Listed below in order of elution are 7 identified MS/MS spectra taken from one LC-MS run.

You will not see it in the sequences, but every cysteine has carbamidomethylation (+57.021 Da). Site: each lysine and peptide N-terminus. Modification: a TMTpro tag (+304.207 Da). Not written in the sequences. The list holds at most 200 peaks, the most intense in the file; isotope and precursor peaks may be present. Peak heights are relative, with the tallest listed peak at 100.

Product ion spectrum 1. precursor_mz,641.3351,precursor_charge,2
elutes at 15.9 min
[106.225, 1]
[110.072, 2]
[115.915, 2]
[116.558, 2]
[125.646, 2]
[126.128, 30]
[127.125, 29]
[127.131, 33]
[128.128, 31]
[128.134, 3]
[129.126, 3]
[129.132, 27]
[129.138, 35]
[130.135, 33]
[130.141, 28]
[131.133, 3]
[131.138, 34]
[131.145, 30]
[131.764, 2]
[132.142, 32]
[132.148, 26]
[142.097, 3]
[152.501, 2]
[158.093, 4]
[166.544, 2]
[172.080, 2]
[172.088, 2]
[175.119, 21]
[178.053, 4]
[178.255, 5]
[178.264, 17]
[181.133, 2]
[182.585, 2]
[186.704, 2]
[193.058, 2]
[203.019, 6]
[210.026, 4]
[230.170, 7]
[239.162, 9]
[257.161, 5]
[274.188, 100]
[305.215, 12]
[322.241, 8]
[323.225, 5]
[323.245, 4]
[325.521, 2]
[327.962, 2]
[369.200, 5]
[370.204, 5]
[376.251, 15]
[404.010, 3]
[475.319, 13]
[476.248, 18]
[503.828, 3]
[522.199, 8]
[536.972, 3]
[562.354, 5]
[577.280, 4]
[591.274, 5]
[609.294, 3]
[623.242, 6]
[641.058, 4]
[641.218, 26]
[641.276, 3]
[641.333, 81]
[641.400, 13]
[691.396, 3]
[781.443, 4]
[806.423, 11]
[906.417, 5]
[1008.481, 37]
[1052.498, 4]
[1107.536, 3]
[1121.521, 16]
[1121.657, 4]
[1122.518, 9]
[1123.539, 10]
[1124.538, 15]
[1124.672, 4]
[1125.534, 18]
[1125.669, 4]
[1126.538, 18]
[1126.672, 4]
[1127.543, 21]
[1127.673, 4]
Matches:
- AVSEDSDVR [99%]
Ion assignments: 126.128 = reporter | 127.125 = reporter | 127.131 = reporter | 128.128 = reporter | 128.134 = reporter | 129.126 = reporter | 129.132 = reporter | 129.138 = reporter | 130.135 = reporter | 130.141 = reporter | 131.133 = reporter | 131.138 = reporter | 131.145 = reporter | 132.142 = reporter | 132.148 = reporter | 158.093 = y1-NH3 | 175.119 = y1 | 257.161 = y2-NH3 | 274.188 = y2 | 305.215 = whole tag | 376.251 = b1 | 475.319 = b2 | 476.248 = y4 | 562.354 = b3 | 591.274 = y5 | 641.333 = p(2+) | 691.396 = b4 | 806.423 = b5 | 906.417 = y8 | 1008.481 = b7

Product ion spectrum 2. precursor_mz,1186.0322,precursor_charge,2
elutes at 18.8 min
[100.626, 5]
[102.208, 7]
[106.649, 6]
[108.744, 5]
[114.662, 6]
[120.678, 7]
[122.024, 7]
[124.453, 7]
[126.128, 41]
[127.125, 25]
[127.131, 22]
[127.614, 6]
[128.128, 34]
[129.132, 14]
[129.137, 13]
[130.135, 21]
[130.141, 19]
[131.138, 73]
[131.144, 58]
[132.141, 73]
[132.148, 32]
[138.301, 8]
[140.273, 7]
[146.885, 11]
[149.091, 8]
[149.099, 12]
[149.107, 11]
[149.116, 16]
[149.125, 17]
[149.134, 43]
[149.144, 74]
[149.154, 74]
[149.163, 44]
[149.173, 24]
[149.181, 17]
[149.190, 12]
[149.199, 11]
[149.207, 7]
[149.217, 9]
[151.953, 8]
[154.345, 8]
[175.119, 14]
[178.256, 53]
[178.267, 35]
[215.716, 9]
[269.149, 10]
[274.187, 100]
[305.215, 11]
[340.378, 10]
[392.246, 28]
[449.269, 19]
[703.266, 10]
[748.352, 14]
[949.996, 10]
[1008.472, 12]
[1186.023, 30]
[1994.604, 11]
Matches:
- SGPQCSSPTCQEETEDVR [90%]
Ion assignments: 126.128 = reporter | 127.125 = reporter | 127.131 = reporter | 128.128 = reporter | 129.132 = reporter | 129.137 = reporter | 130.135 = reporter | 130.141 = reporter | 131.138 = reporter | 131.144 = reporter | 132.141 = reporter | 132.148 = reporter | 175.119 = y1 | 274.187 = y2 | 305.215 = whole tag | 392.246 = b1 | 449.269 = b2 | 748.352 = y6 | 1008.472 = b7 | 1186.023 = p(2+)

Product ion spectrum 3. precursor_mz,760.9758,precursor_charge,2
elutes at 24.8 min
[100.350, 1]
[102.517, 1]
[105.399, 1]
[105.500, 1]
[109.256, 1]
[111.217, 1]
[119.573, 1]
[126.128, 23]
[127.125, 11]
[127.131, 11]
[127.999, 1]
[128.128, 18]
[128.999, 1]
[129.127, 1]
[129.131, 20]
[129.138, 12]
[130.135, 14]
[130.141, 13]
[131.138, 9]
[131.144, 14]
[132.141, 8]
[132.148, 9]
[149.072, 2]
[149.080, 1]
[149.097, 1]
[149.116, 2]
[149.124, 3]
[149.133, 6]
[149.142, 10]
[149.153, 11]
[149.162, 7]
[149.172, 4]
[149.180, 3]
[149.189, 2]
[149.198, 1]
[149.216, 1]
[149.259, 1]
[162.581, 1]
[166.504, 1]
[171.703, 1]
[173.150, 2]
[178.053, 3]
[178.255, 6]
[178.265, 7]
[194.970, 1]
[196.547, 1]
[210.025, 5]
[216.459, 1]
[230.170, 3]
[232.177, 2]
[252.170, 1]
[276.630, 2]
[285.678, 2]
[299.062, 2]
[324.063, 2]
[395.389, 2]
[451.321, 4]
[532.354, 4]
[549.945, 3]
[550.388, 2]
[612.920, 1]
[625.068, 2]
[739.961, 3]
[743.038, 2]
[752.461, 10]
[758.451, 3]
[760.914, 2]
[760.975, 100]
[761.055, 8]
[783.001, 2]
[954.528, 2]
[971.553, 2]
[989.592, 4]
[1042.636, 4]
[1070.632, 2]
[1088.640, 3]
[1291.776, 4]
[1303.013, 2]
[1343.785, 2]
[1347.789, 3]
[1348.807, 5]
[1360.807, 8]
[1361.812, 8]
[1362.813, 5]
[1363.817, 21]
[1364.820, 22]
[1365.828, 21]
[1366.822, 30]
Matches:
- ARPEVNVK [90%]
Ion assignments: 126.128 = reporter | 127.125 = reporter | 127.131 = reporter | 128.128 = reporter | 129.127 = reporter | 129.131 = reporter | 129.138 = reporter | 130.135 = reporter | 130.141 = reporter | 131.138 = reporter | 131.144 = reporter | 132.141 = reporter | 132.148 = reporter | 451.321 = y1 | 532.354 = b2 | 550.388 = y2 | 752.461 = p-NH3(2+) | 758.451 = b4 | 760.975 = p(2+) | 954.528 = b6-NH3 | 971.553 = b6 | 989.592 = y6 | 1042.636 = a7 | 1070.632 = b7

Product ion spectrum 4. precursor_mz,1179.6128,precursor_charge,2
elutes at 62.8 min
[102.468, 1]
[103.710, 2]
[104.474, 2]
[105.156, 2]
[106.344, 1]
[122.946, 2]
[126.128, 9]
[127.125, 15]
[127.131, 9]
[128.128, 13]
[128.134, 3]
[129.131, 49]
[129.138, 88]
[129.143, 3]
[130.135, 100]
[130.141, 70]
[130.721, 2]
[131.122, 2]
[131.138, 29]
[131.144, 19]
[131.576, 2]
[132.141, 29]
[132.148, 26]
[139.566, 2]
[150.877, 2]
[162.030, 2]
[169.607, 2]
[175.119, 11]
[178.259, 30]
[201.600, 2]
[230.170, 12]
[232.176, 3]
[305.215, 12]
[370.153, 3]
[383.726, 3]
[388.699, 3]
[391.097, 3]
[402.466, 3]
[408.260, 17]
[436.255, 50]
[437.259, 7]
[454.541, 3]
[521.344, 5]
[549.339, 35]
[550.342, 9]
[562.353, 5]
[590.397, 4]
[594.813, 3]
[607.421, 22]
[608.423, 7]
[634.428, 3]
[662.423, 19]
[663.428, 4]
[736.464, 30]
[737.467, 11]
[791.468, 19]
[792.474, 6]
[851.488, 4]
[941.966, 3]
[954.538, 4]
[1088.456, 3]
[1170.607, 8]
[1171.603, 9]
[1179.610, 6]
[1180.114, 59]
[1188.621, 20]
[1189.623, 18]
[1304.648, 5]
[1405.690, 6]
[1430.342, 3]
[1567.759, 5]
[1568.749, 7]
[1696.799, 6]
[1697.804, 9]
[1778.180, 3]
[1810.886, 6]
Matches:
- MLLEYTDSSYDEKR [99%]
Ion assignments: 126.128 = reporter | 127.125 = reporter | 127.131 = reporter | 128.128 = reporter | 128.134 = reporter | 129.131 = reporter | 129.138 = reporter | 129.143 = reporter | 130.135 = reporter | 130.141 = reporter | 131.138 = reporter | 131.144 = reporter | 132.141 = reporter | 132.148 = reporter | 175.119 = y1 | 305.215 = whole tag | 408.260 = a1 | 436.255 = b1 | 437.259 = b1 iso1 | 521.344 = a2 | 549.339 = b2 | 550.342 = b2 iso1 | 562.353 = int. EK | 590.397 = y2-NH3 | 594.813 = y7(2+) | 607.421 = y2 | 608.423 = y2 iso1 | 634.428 = a3 | 662.423 = b3 | 663.428 = b3 iso1 | 736.464 = y3 | 737.467 = y3 iso1 | 791.468 = b4 | 792.474 = b4 iso1 | 851.488 = y4 | 954.538 = b5 | 1170.607 = b7 | 1171.603 = b7 iso1 | 1179.610 = p(2+) | 1188.621 = y7 | 1189.623 = y7 iso1 | 1567.759 = y10 | 1568.749 = y10 iso1 | 1696.799 = y11 | 1697.804 = y11 iso1

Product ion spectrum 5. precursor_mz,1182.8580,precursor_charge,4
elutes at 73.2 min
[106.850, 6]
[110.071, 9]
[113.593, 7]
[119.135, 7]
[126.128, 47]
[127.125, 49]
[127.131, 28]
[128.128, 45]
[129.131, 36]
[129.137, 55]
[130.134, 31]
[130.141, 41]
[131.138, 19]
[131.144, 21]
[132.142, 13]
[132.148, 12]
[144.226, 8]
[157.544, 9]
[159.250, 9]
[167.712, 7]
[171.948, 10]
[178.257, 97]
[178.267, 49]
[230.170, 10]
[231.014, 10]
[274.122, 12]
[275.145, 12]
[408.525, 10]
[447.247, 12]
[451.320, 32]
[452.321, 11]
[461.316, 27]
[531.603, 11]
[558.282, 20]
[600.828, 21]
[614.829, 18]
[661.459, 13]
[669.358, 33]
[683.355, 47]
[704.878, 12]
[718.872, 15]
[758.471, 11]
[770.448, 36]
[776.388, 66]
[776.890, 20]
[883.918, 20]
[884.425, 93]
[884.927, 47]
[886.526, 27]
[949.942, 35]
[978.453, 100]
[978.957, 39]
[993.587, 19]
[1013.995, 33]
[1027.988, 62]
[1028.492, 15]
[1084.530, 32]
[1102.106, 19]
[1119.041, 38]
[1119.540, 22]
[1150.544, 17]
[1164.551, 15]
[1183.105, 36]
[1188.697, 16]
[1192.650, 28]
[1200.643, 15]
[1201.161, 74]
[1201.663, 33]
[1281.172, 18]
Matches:
- RPPDAGGCLHADTDMGVLCPTGCTLQQTLLNQERPIK [99%]
Ion assignments: 110.071 = immonium H | 126.128 = reporter | 127.125 = reporter | 127.131 = reporter | 128.128 = reporter | 129.131 = reporter | 129.137 = reporter | 130.134 = reporter | 130.141 = reporter | 131.138 = reporter | 131.144 = reporter | 132.142 = reporter | 132.148 = reporter | 274.122 = int. CL | 451.320 = y1 | 452.321 = y1 iso1 | 461.316 = b1 | 558.282 = b8(2+) | 614.829 = b9(2+) | 661.459 = y3 | 683.355 = b10(2+) | 718.872 = b11(2+) | 758.471 = y10(2+) | 770.448 = b4 | 776.388 = b12(2+) | 776.890 = b12(2+) iso1 | 884.425 = b14(2+) | 884.927 = b14(2+) iso1 | 886.526 = y12(2+) | 949.942 = b15(2+) | 978.453 = b16(2+) | 978.957 = b16(2+) iso1 | 993.587 = y14(2+) | 1027.988 = b17(2+) | 1028.492 = b17(2+) iso1 | 1084.530 = b18(2+) | 1102.106 = y16(2+) | 1164.551 = b19(2+) | 1188.697 = y7 | 1192.650 = y18-NH3(2+) | 1201.161 = y18(2+) | 1201.663 = y18(2+) iso1 | 1281.172 = y19(2+)

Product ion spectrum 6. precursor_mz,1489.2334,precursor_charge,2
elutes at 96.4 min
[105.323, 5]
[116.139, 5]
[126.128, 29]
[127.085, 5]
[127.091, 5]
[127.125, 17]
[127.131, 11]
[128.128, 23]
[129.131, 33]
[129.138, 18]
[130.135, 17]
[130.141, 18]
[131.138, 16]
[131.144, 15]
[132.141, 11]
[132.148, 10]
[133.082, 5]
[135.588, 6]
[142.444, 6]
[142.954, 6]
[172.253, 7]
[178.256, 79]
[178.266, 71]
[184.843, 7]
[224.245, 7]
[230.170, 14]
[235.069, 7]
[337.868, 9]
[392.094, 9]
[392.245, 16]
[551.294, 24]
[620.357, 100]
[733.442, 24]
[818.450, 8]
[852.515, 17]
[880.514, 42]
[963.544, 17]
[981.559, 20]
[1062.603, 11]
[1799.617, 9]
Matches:
- SLDIFTVGGSGDGEVTNSAWETFQR [90%]
Ion assignments: 126.128 = reporter | 127.125 = reporter | 127.131 = reporter | 128.128 = reporter | 129.131 = reporter | 129.138 = reporter | 130.135 = reporter | 130.141 = reporter | 131.138 = reporter | 131.144 = reporter | 132.141 = reporter | 132.148 = reporter | 392.245 = b1 | 551.294 = y4 | 620.357 = b3 | 733.442 = b4 | 852.515 = a5 | 880.514 = b5 | 963.544 = b6-H2O | 981.559 = b6

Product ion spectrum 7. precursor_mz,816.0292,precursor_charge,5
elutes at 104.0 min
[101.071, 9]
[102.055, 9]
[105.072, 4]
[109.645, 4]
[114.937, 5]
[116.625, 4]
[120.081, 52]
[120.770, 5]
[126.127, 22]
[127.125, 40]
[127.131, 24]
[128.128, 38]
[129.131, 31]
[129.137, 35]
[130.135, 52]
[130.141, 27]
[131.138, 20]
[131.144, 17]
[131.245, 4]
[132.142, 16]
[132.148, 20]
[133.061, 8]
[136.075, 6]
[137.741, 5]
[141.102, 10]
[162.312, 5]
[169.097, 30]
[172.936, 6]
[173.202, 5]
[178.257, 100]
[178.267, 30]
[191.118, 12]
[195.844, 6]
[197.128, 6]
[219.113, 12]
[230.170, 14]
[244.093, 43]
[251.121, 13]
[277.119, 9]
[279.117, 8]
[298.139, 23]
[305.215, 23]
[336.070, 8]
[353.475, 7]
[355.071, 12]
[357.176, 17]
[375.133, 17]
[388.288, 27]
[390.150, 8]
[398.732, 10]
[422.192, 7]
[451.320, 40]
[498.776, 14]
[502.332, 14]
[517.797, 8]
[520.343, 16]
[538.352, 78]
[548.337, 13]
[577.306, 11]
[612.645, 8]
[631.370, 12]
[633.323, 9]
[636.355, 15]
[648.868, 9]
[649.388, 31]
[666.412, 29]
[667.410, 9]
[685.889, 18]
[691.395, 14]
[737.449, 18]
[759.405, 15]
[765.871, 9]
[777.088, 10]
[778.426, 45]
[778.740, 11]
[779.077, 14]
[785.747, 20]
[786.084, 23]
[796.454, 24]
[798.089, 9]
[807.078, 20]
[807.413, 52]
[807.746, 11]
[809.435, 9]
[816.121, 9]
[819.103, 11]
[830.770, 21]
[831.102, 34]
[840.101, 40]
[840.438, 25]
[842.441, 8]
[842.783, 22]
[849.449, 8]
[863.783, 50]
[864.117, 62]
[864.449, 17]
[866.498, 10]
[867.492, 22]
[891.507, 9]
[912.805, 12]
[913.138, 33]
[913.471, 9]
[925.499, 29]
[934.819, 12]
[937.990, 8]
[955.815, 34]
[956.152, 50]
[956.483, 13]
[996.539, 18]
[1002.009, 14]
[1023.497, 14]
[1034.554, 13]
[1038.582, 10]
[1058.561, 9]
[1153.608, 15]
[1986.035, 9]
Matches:
- SAIRDNNPVVM(+15.99)LENELM(+15.99)YGVAFELPAEAQSK [90%]
Ion assignments: 101.071 = immonium Q | 102.055 = immonium E | 120.081 = immonium F | 126.127 = reporter | 127.125 = reporter | 127.131 = reporter | 128.128 = reporter | 129.131 = reporter | 129.137 = reporter | 130.135 = reporter | 130.141 = reporter | 131.138 = reporter | 131.144 = reporter | 132.142 = reporter | 132.148 = reporter | 136.075 = immonium Y | 298.139 = int. PAE | 305.215 = whole tag | 357.176 = int. LEN | 451.320 = y1 | 517.797 = y7(2+) | 520.343 = y2-H2O | 538.352 = y2 | 636.355 = b9(2+) | 649.388 = y3-NH3 | 666.412 = y3 | 667.410 = y3 iso1 | 685.889 = b10(2+) | 737.449 = y4 | 759.405 = b11(2+) | 866.498 = y5 | 1002.009 = b15(2+) | 1058.561 = b16(2+)

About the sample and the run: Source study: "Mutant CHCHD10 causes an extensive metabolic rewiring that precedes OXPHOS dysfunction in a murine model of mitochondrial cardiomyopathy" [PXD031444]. The sample was taken from Mus musculus. Sample conditions: material: heart. Proteolytic enzyme: trypsin. Acquisition details: instrument Orbitrap Fusion Lumos, fragmentation HCD.